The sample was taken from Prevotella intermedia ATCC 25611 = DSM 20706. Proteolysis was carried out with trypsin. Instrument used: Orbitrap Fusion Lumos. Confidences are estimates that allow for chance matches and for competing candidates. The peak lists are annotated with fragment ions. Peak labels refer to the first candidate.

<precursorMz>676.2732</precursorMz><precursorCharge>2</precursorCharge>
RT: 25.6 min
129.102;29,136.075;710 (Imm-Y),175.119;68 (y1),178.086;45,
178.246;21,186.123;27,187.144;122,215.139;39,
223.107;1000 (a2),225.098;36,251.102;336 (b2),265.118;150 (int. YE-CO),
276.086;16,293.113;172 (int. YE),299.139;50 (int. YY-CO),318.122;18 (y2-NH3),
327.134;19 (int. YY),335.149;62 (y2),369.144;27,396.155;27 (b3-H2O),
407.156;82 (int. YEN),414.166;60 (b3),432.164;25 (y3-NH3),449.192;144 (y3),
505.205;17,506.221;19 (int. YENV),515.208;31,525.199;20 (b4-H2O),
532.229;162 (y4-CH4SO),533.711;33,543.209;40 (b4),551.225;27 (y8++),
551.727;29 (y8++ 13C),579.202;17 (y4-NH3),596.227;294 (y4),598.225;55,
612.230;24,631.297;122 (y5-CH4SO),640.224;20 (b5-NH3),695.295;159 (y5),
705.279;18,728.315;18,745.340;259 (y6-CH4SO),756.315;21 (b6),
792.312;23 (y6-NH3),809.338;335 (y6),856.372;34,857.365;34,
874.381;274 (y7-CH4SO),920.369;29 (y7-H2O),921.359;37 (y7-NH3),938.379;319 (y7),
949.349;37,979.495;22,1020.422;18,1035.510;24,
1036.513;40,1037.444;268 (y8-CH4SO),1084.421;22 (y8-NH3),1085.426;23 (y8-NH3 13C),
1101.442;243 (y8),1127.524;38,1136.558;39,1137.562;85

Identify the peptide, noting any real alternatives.
SYYENVM(ox)NC(cam)R
Confidence in the match: 99%